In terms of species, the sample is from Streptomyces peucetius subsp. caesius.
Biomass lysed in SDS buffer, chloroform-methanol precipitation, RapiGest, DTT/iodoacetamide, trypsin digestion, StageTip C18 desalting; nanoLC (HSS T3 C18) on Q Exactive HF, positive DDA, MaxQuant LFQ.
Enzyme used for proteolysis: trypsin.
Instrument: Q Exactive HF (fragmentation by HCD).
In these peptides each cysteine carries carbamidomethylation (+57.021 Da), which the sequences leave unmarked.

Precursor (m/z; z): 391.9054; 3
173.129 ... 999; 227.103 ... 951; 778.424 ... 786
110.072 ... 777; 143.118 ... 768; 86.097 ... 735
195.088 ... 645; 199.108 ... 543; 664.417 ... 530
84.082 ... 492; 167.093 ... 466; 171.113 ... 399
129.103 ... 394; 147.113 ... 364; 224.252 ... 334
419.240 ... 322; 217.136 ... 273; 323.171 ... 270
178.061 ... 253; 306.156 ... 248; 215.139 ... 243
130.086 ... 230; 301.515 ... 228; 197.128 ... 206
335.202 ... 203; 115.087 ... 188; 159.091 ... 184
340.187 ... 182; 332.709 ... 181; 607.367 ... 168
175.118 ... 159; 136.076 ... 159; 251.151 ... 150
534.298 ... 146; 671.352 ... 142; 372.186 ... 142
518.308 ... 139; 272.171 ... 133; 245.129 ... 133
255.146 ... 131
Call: VAPEIPAHIVK (fairly high, 90%)
Modified residues: none
Theoretical neutral mass: 1172.6917 Da
Precursor mass error: +2.2 ppm
Precursor neutral mass: 1172.694 Da
Residues whose order the peaks leave open: V1-A2, P3-I5, P6-V10
Marked peaks:
173.129 ... 999 ?; 227.103 ... 951 ?; 778.424 ... 786 ?
110.072 ... 777 immonium H; 143.118 ... 768 a_2; 86.097 ... 735 immonium L/I
195.088 ... 645 ?; 199.108 ... 543 ?; 664.417 ... 530 y_6
84.082 ... 492 immonium K-17; 167.093 ... 466 ?; 171.113 ... 399 b_2
129.103 ... 394 y_1-18; 147.113 ... 364 y_1; 224.252 ... 334 ?
419.240 ... 322 int. IPAH; 217.136 ... 273 ?; 323.171 ... 270 ?
178.061 ... 253 ?; 306.156 ... 248 int. PAH; 215.139 ... 243 ?
130.086 ... 230 y_1-17; 301.515 ... 228 ?; 197.128 ... 206 ?
335.202 ... 203 y_9(3+); 115.087 ... 188 ?; 159.091 ... 184 ?
340.187 ... 182 int. PEI; 332.709 ... 181 y_6(2+); 607.367 ... 168 ?
175.118 ... 159 ?; 136.076 ... 159 ?; 251.151 ... 150 ?
534.298 ... 146 ?; 671.352 ... 142 ?; 372.186 ... 142 ?
518.308 ... 139 int. PAHIV; 272.171 ... 133 ?; 245.129 ... 133 ?
255.146 ... 131 ?